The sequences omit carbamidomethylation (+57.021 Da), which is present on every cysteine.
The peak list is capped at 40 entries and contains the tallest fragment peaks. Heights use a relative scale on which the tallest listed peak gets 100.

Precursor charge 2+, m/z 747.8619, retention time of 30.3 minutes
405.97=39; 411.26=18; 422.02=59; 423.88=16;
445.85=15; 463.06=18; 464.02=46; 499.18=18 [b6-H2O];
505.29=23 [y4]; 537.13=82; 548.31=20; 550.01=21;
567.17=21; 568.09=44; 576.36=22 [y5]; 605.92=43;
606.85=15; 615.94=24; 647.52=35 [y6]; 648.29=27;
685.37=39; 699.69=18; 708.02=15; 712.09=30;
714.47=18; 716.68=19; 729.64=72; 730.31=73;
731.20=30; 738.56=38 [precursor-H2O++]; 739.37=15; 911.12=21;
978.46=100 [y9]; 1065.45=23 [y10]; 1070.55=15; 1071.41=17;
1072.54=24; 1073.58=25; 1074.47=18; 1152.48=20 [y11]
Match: TVAASSPYAAAQDSR [0.90]
Chemical formula: C62H99N19O24
Theoretical neutral mass: 1493.7110 Da
Mass error: -1.2 ppm
Explained intensity: 23%
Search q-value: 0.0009
Residues the ladder does not order: T1-A4, P7-A9, Q12-R15

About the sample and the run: The proteins underwent trypsin digestion. The data were collected using CID fragmentation. The fragment scans are low resolution (about ±0.5 m/z).